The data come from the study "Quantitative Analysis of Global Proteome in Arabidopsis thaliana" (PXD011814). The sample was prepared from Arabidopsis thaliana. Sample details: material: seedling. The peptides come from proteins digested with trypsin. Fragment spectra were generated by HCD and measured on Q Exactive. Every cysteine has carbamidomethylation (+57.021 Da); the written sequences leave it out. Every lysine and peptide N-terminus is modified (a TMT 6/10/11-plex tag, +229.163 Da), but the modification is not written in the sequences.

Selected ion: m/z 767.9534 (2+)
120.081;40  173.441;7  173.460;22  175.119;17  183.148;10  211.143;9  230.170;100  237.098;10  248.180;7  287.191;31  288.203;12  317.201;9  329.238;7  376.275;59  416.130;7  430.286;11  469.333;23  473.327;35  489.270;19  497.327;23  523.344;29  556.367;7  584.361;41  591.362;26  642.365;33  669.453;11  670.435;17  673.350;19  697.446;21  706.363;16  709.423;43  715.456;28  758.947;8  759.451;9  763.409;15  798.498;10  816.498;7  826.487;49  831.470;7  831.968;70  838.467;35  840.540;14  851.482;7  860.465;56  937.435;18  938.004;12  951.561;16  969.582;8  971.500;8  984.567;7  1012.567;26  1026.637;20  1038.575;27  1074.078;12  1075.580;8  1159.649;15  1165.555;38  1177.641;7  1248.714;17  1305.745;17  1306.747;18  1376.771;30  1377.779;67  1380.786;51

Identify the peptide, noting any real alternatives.
GPISIEWFK, probability 99%

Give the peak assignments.
- 120.081: Imm-F
- 230.170: cleaved tag
- 287.191: b1
- 376.275: y1
- 469.333: a3
- 497.327: b3
- 523.344: y2
- 556.367: a4
- 584.361: b4
- 669.453: a5
- 697.446: b5
- 709.423: y3
- 758.947: precursor-18(2+)
- 759.451: precursor-17(2+)
- 826.487: b6
- 838.467: y4
- 951.561: y5
- 984.567: a7
- 1012.567: b7
- 1038.575: y6
- 1159.649: b8
- 1248.714: y8

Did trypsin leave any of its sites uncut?
Missed sites: 0.

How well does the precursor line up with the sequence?
The error is -2.5 ppm relative to the theoretical m/z of 767.9553.

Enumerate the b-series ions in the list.
b1, b3, b4, b5, b6, b7 and b8.

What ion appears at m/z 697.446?
At m/z 697.446: b5, corresponding to the first 5 residues (GPISI), charge 1+.